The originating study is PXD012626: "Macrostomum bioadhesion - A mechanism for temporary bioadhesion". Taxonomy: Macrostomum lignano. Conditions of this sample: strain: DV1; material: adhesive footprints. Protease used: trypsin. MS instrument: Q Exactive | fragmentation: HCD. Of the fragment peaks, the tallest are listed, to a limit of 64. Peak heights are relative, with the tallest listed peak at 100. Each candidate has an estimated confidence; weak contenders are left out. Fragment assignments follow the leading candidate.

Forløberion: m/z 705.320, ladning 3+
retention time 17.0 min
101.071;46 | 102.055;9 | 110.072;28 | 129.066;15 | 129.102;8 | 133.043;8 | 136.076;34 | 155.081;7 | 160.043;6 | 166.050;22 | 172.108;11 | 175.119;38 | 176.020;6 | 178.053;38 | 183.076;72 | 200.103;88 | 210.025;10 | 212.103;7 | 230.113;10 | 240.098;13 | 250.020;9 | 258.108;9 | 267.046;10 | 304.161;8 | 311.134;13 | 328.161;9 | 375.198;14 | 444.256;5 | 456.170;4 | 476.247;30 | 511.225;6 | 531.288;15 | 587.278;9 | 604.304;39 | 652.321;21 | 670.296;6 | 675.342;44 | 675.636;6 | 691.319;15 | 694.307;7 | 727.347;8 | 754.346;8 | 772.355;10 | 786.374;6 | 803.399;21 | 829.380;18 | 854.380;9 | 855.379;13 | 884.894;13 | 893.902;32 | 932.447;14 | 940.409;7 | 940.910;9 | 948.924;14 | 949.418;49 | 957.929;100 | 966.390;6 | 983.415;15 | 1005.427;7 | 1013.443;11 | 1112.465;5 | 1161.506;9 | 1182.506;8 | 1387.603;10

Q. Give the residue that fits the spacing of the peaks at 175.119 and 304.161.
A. Observed difference: 129.042. Matching residue: glutamate (E). Residue mass: 129.043.

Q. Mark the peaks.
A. immonium Q = 101.07, immonium E = 102.06, a2 = 172.11, y1 = 175.12, b2-NH3 = 183.08, b2 = 200.10, y4-NH3^2+ = 230.11, internal-QE-H2O = 240.10, internal-QE = 258.11, y2 = 304.16, b3-NH3 = 311.13, b3 = 328.16, y3 = 375.20, internal-PEGGD = 456.17, y4 = 476.25, y5-NH3 = 587.28, y5 = 604.30, y6 = 675.34, y13^2+ = 694.31, b6 = 727.35, y14^2+ = 772.36, y7-NH3 = 786.37, y7 = 803.40, y15^2+ = 829.38, y16-H2O^2+ = 884.89, y16^2+ = 893.90, y8 = 932.45, y17-H2O^2+ = 948.92, y17-NH3^2+ = 949.42, y17^2+ = 957.93, y18-NH3^2+ = 1013.44, y11 = 1161.51, b11 = 1182.51, y13 = 1387.60

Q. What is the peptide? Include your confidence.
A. AQQENRPEGGDEQAQTAER
Conf.: near certain, 99%

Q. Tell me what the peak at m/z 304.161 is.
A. Ion y2 is the peak at m/z 304.161: the last 2 residues (ER), charge 1+.

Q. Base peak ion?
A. m/z: 957.929 | Ion: y17^2+ | Description: the last 17 residues (QENRPEGGDEQAQTAER), charge 2+